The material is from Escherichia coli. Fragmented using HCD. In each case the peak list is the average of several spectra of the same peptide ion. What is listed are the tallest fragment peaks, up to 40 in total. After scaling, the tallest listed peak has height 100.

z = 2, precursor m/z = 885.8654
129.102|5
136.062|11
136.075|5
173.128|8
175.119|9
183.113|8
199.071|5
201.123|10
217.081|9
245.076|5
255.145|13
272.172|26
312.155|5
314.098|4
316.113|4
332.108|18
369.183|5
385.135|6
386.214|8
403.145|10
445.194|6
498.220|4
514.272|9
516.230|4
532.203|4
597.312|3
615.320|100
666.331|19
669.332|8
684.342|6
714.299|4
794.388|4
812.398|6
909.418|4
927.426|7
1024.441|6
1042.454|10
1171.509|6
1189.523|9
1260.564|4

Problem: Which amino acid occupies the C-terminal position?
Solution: R, that is, arginine.

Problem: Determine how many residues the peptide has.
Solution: 16 residues long.

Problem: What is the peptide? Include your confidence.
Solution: LSEDAFDDQC[Dioxidation]TGANPR [firm]

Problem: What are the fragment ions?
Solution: a2 at 173.128, y1 at 175.119, b2-H2O at 183.113, internal SE-H2O at 199.071, b2 at 201.123, internal SE at 217.081, internal ED at 245.076, y2-NH3 at 255.145, y2 at 272.172, b3-H2O at 312.155, internal SED-H2O at 314.098, internal EDA at 316.113, internal SED at 332.108, y3-NH3 at 369.183, y3 at 386.214, internal SEDA at 403.145, b4 at 445.194, b5-H2O at 498.220, y5 at 514.272, b5 at 516.230, y6-H2O at 597.312, y6 at 615.320

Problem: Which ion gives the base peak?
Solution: mz=615.320; ion=y6; description=the last 6 residues (TGANPR), charge 1+

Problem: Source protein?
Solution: Bifunctional aldehyde-alcohol dehydrogenase AdhE (adhE, P0A9Q7), residues 832 to 847.

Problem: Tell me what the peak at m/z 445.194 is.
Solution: The ion b4 gives the peak at m/z 445.194; it corresponds to the first 4 residues (LSED), charge 1+.

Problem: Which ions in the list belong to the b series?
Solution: b2, b4 and b5.